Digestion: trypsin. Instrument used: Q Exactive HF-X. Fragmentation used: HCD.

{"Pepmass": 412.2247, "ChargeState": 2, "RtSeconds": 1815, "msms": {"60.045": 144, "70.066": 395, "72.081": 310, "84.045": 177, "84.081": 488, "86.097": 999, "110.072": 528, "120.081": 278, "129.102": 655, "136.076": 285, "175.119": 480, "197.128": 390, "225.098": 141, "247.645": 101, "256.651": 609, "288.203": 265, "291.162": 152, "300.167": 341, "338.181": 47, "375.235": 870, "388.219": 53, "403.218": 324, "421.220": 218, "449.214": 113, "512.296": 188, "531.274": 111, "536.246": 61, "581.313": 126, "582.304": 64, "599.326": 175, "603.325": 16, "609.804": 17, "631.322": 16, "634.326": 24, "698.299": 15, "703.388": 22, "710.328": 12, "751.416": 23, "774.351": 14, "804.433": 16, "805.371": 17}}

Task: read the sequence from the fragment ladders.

The precursor at m/z 412.2247, charge 2+, has a neutral mass of 822.435 Da.

y ladder (C-terminus first), start = water + proton (19.018):
y1 175.119: +156.101 = R
y2 288.203: +113.084 = L/I
y3 375.235: +87.032 = S
y4 512.296: +137.061 = H
y5 599.326: +87.030 = S
Delta mass, final y ion to intact peptide (MH+): 224.12 = a gap, not read here

Reading the b ions from the N-terminus, with a proton (1.007) as the start:
b? 449.214: +448.207 = a gap, not read here
b? 536.246: +87.032 = S
(MH+ - H2O) less the final b ion: 269.19 = maybe L/I + R; order not shown

Combined: [gap 224.12]SHSLR. These steps give only the mass of each gap. Each L may be isoleucine.

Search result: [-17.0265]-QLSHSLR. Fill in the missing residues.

[-17.0265]-QL accounts for the 224.12 gap (calc. 224.116).
Its calculated mass is 822.435 Da, and the precursor gives 822.435.

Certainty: 0.99
Annotation:
| m/z | ion |
|---|---|
| 175.12 | y1 |
| 288.20 | y2 |
| 375.24 | y3 |
| 512.30 | y4 |
| 256.65 | y4++ |
| 599.33 | y5 |
| 300.17 | y5++ |
| 449.21 | b4 |
| 536.25 | b5 |
| 247.65 | y4-H2O++ |
| 581.31 | y5-H2O |
| 582.30 | y5-NH3 |
| 291.16 | y5-H2O++ |
| 631.32 | b6-H2O |
| 84.05 | a1 |
| 197.13 | a2 |
| 421.22 | a4 |
| 403.22 | parent-H2O++ |
| 225.10 | internal SH |
| 338.18 | internal LSH |
| 60.05 | imm S |
| 86.10 | imm L/I |
| 110.07 | imm H |